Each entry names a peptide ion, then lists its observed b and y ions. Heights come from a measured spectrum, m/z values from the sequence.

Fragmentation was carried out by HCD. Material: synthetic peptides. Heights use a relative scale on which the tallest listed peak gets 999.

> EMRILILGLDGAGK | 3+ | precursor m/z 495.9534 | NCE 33
926.549 97 (b8)
869.528 53 (b7)
843.493 37 (y9)
756.444 693 (b6)
730.409 412 (y8)
678.905 5 (y13^2)
643.360 716 (b5)
617.325 999 (y7)
613.385 13 (y12^2)
560.304 160 (y6)
530.276 141 (b4)
447.220 327 (y5)
417.191 71 (b3)
378.725 17 (b6^2)
365.708 41 (y8^2)
332.193 305 (y4)
322.183 32 (b5^2)
280.656 16 (y6^2)
275.171 73 (y3)
265.641 14 (b4^2)
204.134 161 (y2)
147.113 39 (y1)

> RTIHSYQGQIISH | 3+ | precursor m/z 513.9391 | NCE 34
1184.617 15 (b10)
1071.533 49 (b9)
945.479 26 (y8)
943.474 30 (b8)
886.453 13 (b7)
782.416 27 (y7)
758.394 67 (b6)
654.357 93 (y6)
597.336 20 (y5)
595.331 106 (b5)
592.812 73 (b10^2)
536.270 327 (b9^2)
508.299 156 (b4)
472.241 124 (b8^2)
469.277 56 (y4)
443.730 122 (b7^2)
379.701 51 (b6^2)
371.240 189 (b3)
356.193 105 (y3)
299.171 84 (y5^2)
298.169 275 (b5^2)
258.156 20 (b2)
254.653 244 (b4^2)
243.109 387 (y2)
235.142 13 (y4^2)
156.077 999 (y1)

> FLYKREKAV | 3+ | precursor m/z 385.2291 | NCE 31
893.520 363 (y7)
730.457 692 (y6)
708.419 42 (b5)
602.362 313 (y5)
518.801 18 (b8^2)
503.806 663 (y8^2)
483.282 39 (b7^2)
447.264 999 (y7^2)
446.261 35 (y4)
365.732 190 (y6^2)
317.218 39 (y3)
261.160 119 (b2)
189.123 248 (y2)
118.086 277 (y1)

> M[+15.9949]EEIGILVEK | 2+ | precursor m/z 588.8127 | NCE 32
1029.583 130 (y9)
900.540 465 (y8)
802.401 46 (b7)
771.497 577 (y7)
689.317 79 (b6)
658.413 999 (y6)
601.392 111 (y5)
576.233 68 (b5)
519.212 76 (b4)
488.308 391 (y4)
406.128 712 (b3)
386.252 13 (y7^2)
375.224 365 (y3)
301.200 4 (y5^2)
277.085 647 (b2)
276.155 393 (y2)
147.113 264 (y1)

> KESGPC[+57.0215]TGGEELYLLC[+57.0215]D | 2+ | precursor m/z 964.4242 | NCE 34
1521.689 8 (b14)
1408.605 68 (b13)
1245.542 188 (b12)
1132.458 174 (b11)
1003.415 50 (b10)
874.372 23 (b9)
817.351 29 (b8)
761.348 19 (b14^2)
760.329 46 (b7)
704.806 38 (b13^2)
683.307 7 (y5)
659.282 46 (b6)
623.274 74 (b12^2)
566.732 120 (b11^2)
520.244 24 (y4)
502.211 27 (b10^2)
499.251 8 (b5)
407.159 156 (y3)
402.198 27 (b4)
345.177 15 (b3)
294.075 999 (y2)
258.145 11 (b2)
134.045 30 (y1)

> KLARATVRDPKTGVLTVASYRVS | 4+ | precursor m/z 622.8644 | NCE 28
995.552 54 (y9)
904.049 90 (b17^2)
882.468 334 (y8)
854.515 159 (b16^2)
803.991 235 (b15^2)
781.420 443 (y7)
747.449 220 (b14^2)
739.422 47 (y14^2)
697.915 46 (b13^2)
682.352 999 (y6)
626.714 104 (b18^3)
618.880 314 (b11^2)
611.315 566 (y5)
603.035 315 (b17^3)
570.012 275 (b16^3)
536.330 235 (b15^3)
524.283 122 (y4)
506.307 254 (b9^2)
498.635 84 (b14^3)
493.284 49 (y14^3)
341.680 48 (y6^2)
242.186 30 (b2)
106.050 95 (y1)

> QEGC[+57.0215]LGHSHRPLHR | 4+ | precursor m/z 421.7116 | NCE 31
713.865 37 (y12^2)
685.355 18 (y11^2)
605.339 583 (y10^2)
548.797 999 (y9^2)
522.315 176 (y4)
520.286 360 (y8^2)
519.260 17 (y13^3)
476.246 567 (y12^3)
457.239 197 (y11^3)
451.757 650 (y7^2)
408.241 244 (y6^2)
403.895 371 (y10^3)
366.201 308 (y9^3)
347.193 274 (y8^3)
339.712 35 (y5^2)
315.130 66 (b3)
312.178 20 (y2)
261.661 40 (y4^2)
258.108 22 (b2)
175.119 328 (y1)

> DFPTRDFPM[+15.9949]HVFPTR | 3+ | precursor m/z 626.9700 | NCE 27
1123.488 77 (b9)
879.400 83 (b7)
808.904 999 (y13^2)
760.377 95 (y12^2)
756.415 249 (y6)
732.331 328 (b6)
680.311 162 (b11^2)
630.777 262 (b10^2)
619.356 428 (y5)
617.304 218 (b5)
574.289 412 (y9^2)
520.288 608 (y4)
500.755 56 (y8^2)
378.711 164 (y6^2)
373.219 102 (y3)
263.103 122 (b2)
175.119 104 (y1)

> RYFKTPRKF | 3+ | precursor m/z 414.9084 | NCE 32
648.383 256 (y5)
595.335 387 (b4)
547.335 999 (y4)
539.319 63 (b8^2)
467.240 298 (b3)
450.282 68 (y3)
348.695 205 (b5^2)
320.172 167 (b2)
294.181 77 (y2)
166.086 91 (y1)

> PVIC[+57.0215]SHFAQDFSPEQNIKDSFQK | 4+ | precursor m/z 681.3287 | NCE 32
1420.707 48 (y12)
1389.626 62 (b12)
1333.675 182 (y11)
1302.594 31 (b11)
1236.622 55 (y10)
1155.525 52 (b10)
1127.032 27 (y19^2)
1107.579 83 (y9)
1083.516 35 (y18^2)
1014.987 61 (y17^2)
979.521 152 (y8)
941.453 115 (y16^2)
912.440 111 (b8)
905.934 66 (y15^2)
875.752 107 (y22^3)
865.478 102 (y7)
842.729 298 (y21^3)
841.905 134 (y14^2)
841.403 71 (b7)
808.364 54 (b14^2)
805.034 119 (y20^3)
784.391 141 (y13^2)
752.394 362 (y6)
751.691 32 (y19^3)
743.843 21 (b13^2)
722.680 34 (y18^3)
710.857 252 (y12^2)
695.316 201 (b12^2)
694.334 251 (b6)
667.341 781 (y11^2)
651.800 63 (b11^2)
624.299 278 (y5)
618.815 53 (y10^2)
578.266 539 (b10^2)
557.275 34 (b5)
554.293 139 (y9^2)
520.753 104 (b9^2)
509.272 253 (y4)
490.264 48 (y8^2)
456.723 218 (b8^2)
445.230 42 (y11^3)
433.243 25 (y7^2)
422.240 53 (y3)
421.205 271 (b7^2)
376.701 36 (y6^2)
347.671 400 (b6^2)
310.213 133 (b3)
275.171 141 (y2)
197.128 999 (b2)
147.113 348 (y1)

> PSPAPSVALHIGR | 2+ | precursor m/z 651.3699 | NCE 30
1204.680 49 (y12)
1117.648 212 (y11)
1020.595 99 (y10)
949.558 814 (y9)
852.505 87 (y8)
765.473 54 (y7)
666.405 131 (y6)
602.844 168 (y12^2)
595.367 75 (y5)
559.327 645 (y11^2)
510.801 125 (y10^2)
482.283 86 (y4)
475.283 999 (y9^2)
450.235 8 (b5)
383.240 20 (y7^2)
353.182 213 (b4)
345.224 26 (y3)
282.145 39 (b3)
232.140 36 (y2)
185.092 197 (b2)
175.119 31 (y1)

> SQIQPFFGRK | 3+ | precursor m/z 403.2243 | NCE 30
879.484 22 (y7)
751.425 999 (y6)
654.372 222 (y5)
554.293 9 (b5)
507.304 570 (y4)
496.787 5 (y8^2)
457.241 64 (b4)
376.216 365 (y6^2)
360.235 211 (y3)
329.182 75 (b3)
327.690 39 (y5^2)
303.214 6 (y2)
254.156 36 (y4^2)
216.098 395 (b2)
147.113 24 (y1)

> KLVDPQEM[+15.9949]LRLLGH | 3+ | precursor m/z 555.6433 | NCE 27
768.914 313 (y13^2)
755.427 206 (b13^2)
726.916 74 (b12^2)
712.372 612 (y12^2)
662.838 200 (y11^2)
605.324 823 (y10^2)
456.282 232 (b4)
341.255 58 (b3)
242.186 124 (b2)
213.098 128 (y2)
156.077 999 (y1)